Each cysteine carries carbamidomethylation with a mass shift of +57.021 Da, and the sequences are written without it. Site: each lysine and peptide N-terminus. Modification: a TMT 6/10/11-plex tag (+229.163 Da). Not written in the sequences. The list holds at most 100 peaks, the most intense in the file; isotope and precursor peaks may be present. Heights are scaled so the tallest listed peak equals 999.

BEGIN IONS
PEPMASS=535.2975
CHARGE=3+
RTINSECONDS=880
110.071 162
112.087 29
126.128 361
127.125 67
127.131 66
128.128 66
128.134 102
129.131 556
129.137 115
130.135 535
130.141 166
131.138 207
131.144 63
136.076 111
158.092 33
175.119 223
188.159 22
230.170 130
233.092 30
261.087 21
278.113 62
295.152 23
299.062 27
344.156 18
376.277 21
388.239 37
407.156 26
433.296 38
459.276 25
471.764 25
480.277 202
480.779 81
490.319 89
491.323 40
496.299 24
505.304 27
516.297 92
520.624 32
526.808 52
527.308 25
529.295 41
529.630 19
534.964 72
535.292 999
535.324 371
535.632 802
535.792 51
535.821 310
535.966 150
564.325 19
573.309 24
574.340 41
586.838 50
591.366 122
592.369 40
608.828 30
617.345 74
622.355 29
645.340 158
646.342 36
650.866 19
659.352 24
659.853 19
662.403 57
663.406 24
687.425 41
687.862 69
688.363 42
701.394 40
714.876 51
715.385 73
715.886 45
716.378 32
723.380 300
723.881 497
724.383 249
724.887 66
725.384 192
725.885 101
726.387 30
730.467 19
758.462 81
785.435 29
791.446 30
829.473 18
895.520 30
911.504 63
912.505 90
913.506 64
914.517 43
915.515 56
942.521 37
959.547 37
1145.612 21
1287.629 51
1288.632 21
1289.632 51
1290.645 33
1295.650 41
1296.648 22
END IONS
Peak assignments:
| m/z | ion |
|---|---|
| 112.087 | R-NH3 immonium |
| 126.128 | tag reporter |
| 127.125 | tag reporter |
| 127.131 | tag reporter |
| 128.128 | tag reporter |
| 128.134 | tag reporter |
| 129.131 | tag reporter |
| 129.137 | tag reporter |
| 130.135 | tag reporter |
| 130.141 | tag reporter |
| 131.138 | tag reporter |
| 131.144 | tag reporter |
| 158.092 | y1-NH3 |
| 175.119 | y1 |
| 230.170 | intact tag |
| 344.156 | y3-NH3 |
| 388.239 | b2 |
| 459.276 | b3 |
| 471.764 | y7-NH3++ |
| 480.277 | y7++ |
| 480.779 | y7++ M+1 |
| 516.297 | b4 |
| 529.295 | precursor-H2O+++ |
| 529.630 | precursor-H2O+++ M+1 |
| 573.309 | y9++ |
| 586.838 | b8++ |
| 608.828 | y10++ |
| 617.345 | a5 |
| 622.355 | b9++ |
| 645.340 | b5 |
| 646.342 | b5 M+1 |
| 650.866 | b10++ |
| 659.352 | y11++ |
| 659.853 | y11++ M+1 |
| 715.385 | b11++ |
| 715.886 | b11++ M+1 |
| 785.435 | int(P(+15.99)GKAGE) |
| 829.473 | y6-NH3 |
| 942.521 | y7-NH3 |
| 959.547 | y7 |
| 1145.612 | y9 |
Candidate: GTAGEP(+15.99)GKAGER (0.75)
Precursor neutral mass: 1602.871 Da

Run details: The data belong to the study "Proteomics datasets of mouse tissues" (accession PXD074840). Material from Mus musculus was analysed. Sample details: strain: C57BL/6N; sex: male and female mixed in TMT set. Digestion enzyme: trypsin. Fragment spectra were generated by HCD and measured on Orbitrap Exploris 240.